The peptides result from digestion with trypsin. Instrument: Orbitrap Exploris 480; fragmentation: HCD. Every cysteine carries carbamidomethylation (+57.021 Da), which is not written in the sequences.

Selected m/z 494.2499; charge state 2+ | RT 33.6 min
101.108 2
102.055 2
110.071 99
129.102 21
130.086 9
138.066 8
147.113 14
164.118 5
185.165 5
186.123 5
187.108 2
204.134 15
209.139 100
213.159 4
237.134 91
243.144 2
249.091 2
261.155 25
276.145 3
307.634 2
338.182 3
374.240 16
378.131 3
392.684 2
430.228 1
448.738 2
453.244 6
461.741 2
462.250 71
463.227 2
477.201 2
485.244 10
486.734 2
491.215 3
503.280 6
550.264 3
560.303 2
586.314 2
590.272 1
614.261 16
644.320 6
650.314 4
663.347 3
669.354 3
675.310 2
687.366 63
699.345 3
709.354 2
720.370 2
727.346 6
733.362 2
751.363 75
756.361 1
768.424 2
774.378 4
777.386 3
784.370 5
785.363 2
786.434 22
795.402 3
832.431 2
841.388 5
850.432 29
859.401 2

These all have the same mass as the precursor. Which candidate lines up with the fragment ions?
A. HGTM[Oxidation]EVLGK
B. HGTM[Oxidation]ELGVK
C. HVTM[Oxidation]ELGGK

Answer: C
Matched fragment ions of the b and y series: 6 for A, 3 for B and 16 for C.

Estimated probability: 99%
Explained peaks:
| m/z | ion |
|---|---|
| 101.108 | immonium K |
| 102.055 | immonium E |
| 110.071 | immonium H |
| 129.102 | y1-18 |
| 130.086 | y1-17 |
| 147.113 | y1 |
| 186.123 | y2-18 |
| 187.108 | y2-17 |
| 204.134 | y2 |
| 209.139 | a2 |
| 237.134 | b2 |
| 243.144 | y3-18 |
| 249.091 | internal TM[Oxidation] |
| 261.155 | y3 |
| 307.634 | b5(2+) |
| 338.182 | b3 |
| 374.240 | y4 |
| 378.131 | internal TM[Oxidation]E |
| 392.684 | b7(2+) |
| 462.250 | parent-64(2+) |
| 477.201 | internal VTM[Oxidation]E |
| 485.244 | parent-18(2+) |
| 491.215 | internal TM[Oxidation]EL |
| 503.280 | y5 |
| 550.264 | b5-64 |
| 586.314 | y6-64 |
| 614.261 | b5 |
| 650.314 | y6 |
| 663.347 | b6-64 |
| 687.366 | y7-64 |
| 699.345 | a6 |
| 720.370 | b7-64 |
| 727.346 | b6 |
| 733.362 | y7-18 |
| 751.363 | y7 |
| 777.386 | b8-64 |
| 784.370 | b7 |
| 786.434 | y8-64 |
| 832.431 | y8-18 |
| 841.388 | b8 |
| 850.432 | y8 |